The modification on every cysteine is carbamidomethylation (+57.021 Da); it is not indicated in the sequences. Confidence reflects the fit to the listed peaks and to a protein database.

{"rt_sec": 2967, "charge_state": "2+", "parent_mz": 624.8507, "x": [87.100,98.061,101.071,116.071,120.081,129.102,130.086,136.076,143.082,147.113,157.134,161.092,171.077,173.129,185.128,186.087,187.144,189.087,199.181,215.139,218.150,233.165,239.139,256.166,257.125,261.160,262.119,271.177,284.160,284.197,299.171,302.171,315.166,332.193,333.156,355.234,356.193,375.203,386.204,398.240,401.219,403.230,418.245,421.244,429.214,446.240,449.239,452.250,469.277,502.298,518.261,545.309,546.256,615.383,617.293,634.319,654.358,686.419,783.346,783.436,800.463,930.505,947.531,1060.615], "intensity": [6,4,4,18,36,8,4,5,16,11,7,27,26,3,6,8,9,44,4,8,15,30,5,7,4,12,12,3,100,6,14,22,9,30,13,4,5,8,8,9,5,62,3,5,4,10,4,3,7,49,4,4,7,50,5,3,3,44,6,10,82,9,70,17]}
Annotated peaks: 147.113 is y1+; 218.150 is y2+; 332.193 is y3+; 403.230 is y4+; 502.298 is y5+; 615.383 is y6+; 686.419 is y7+; 800.463 is y8+; 947.531 is y9+; 1060.615 is y10+; 189.087 is b2+; 302.171 is b3+; 449.239 is b4+; 634.319 is b6+; 129.102 is y1-H2O+; 130.086 is y1-NH3+; 315.166 is y3-NH3+; 386.204 is y4-NH3+; 783.436 is y8-NH3+; 930.505 is y9-NH3+; 171.077 is b2-H2O+; 284.160 is b3-H2O+; 546.256 is b5-NH3+; 617.293 is b6-NH3+; 161.092 is a2+; 421.244 is a4+; 157.134 is int. AL-CO; 185.128 is int. AL; 186.087 is int. NA; 187.144 is int. TL-CO; 215.139 is int. TL; 233.165 is int. LF-CO; 257.125 is int. ANA; 261.160 is int. LF; 262.119 is int. FN; 284.197 is int. ALV; 299.171 is int. NAL; 333.156 is int. FNA; 355.234 is int. ALVA; 356.193 is int. VANA; 375.203 is int. LFN; 398.240 is int. NALV; 446.240 is int. LFNA; 120.081 is immonium F
Suggested sequence: STLFNALVANAK (0.99)
Chemical formula: C56H93N15O17 | Mass error: -0.4 ppm | Matched intensity: 89% | Protein: Ribosome-binding ATPase YchF (ychF, P73886) | Taxon: Synechocystis sp. | Neutral mass: 1247.687 Da | Order taken from the database: S1-T2

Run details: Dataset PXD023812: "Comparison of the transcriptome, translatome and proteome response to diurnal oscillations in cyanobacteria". Origin (species): Synechocystis sp. PCC 6803 substr. GT-I. Sample details: strain: PCC 6803 substrain GT-I; material: cells; medium: BG-11; setting: turbidostat photobioreactor, artificial day-night light regime, 7% CO2. Digestion: trypsin. How were the spectra acquired? On Q Exactive HF, using HCD.